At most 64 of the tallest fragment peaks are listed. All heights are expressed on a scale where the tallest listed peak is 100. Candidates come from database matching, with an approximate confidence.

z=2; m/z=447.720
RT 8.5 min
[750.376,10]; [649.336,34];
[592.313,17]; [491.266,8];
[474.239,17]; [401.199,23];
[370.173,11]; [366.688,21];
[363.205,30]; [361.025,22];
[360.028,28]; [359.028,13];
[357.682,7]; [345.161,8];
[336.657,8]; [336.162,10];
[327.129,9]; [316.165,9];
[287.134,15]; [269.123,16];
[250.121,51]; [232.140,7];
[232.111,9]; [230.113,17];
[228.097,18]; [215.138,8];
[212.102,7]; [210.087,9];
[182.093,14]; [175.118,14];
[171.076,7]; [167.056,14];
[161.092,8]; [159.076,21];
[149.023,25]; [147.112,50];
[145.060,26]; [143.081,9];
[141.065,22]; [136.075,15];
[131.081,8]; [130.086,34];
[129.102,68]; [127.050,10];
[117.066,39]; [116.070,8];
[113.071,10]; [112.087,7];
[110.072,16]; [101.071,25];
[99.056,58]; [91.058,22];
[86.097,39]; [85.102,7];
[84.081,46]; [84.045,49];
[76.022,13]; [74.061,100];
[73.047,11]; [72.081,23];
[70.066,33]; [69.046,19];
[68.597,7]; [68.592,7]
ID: GSTGTQLCK
Confidence: 0.99
Other contenders: none in contention
Chemical formula: C35H63N11O14S | Monoisotopic mass: 893.4277 Da | Intensity explained: 56% | Source protein: Interleukin-18-binding protein (IL18BP, O95998) | Location: 124-132 | Neutral mass: 893.425 Da | Order not shown by the fragments: G1-S2
Marked peaks:
[750.376,10] <y7>; [649.336,34] <y6>;
[592.313,17] <y5>; [491.266,8] <y4>;
[474.239,17] <y4-NH3>; [401.199,23] <n/a>;
[370.173,11] <n/a>; [366.688,21] <y7-H2O^2+>;
[363.205,30] <y3>; [361.025,22] <n/a>;
[360.028,28] <n/a>; [359.028,13] <n/a>;
[357.682,7] <n/a>; [345.161,8] <internal QLC>;
[336.657,8] <n/a>; [336.162,10] <n/a>;
[327.129,9] <n/a>; [316.165,9] <y6-H2O^2+>;
[287.134,15] <internal GTQ>; [269.123,16] <internal GTQ-H2O>;
[250.121,51] <y2>; [232.140,7] <n/a>;
[232.111,9] <y2-H2O>; [230.113,17] <n/a>;
[228.097,18] <b3-H2O>; [215.138,8] <n/a>;
[212.102,7] <n/a>; [210.087,9] <n/a>;
[182.093,14] <n/a>; [175.118,14] <n/a>;
[171.076,7] <n/a>; [167.056,14] <n/a>;
[161.092,8] <n/a>; [159.076,21] <n/a>;
[149.023,25] <n/a>; [147.112,50] <y1>;
[145.060,26] <b2>; [143.081,9] <n/a>;
[141.065,22] <n/a>; [136.075,15] <n/a>;
[131.081,8] <n/a>; [130.086,34] <y1-NH3>;
[129.102,68] <y1-H2O>; [127.050,10] <b2-H2O>;
[117.066,39] <a2>; [116.070,8] <n/a>;
[113.071,10] <n/a>; [112.087,7] <n/a>;
[110.072,16] <n/a>; [101.071,25] <immonium Q>;
[99.056,58] <n/a>; [91.058,22] <n/a>;
[86.097,39] <immonium L/I>; [85.102,7] <n/a>;
[84.081,46] <immonium K-NH3>; [84.045,49] <immonium Q-NH3>;
[76.022,13] <n/a>; [74.061,100] <immonium T>;
[73.047,11] <n/a>; [72.081,23] <n/a>;
[70.066,33] <n/a>; [69.046,19] <n/a>;
[68.597,7] <n/a>; [68.592,7] <n/a>

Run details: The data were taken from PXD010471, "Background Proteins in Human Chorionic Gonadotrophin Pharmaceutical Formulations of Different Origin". In terms of species, the sample is from Homo sapiens. Cleavage enzyme: trypsin. Spectra were recorded on Q Exactive using HCD fragmentation.